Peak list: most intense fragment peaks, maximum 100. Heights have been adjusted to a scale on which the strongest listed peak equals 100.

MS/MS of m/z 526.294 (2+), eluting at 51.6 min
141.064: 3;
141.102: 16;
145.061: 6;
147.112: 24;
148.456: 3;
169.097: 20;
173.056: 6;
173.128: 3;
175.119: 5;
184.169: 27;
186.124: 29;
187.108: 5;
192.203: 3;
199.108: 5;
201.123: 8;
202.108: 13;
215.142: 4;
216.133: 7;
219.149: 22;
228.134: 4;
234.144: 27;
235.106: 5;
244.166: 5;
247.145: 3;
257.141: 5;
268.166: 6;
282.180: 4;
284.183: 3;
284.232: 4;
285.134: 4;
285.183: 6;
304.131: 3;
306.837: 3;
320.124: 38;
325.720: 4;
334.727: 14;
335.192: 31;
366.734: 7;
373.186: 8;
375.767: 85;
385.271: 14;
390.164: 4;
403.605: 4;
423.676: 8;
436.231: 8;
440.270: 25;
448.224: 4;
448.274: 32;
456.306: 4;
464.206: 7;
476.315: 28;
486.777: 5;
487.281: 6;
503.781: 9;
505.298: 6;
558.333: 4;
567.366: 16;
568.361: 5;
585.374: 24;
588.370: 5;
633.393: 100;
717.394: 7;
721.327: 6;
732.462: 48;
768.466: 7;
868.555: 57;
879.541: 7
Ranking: {"GDFVK(cam)ITSK": "moderate, 70%"}
Assigned peaks:
- y1, 147.11
- y2, 234.14
- y3, 335.19
- y4, 448.27
- y5, 633.39
- y6, 732.46
- y6^2, 366.73
- y7^2, 440.27
- b2, 173.06
- b3, 320.12
- b6, 717.39
- y2-H2O, 216.13
- a2, 145.06

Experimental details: Sample conditions: organism: Bdellovibrio bacteriovorus; material: cells; extract: whole cell extract; method: Q Exactive, HCD, 120 min gradient. The digest was prepared with trypsin. The experiment used HCD for fragmentation.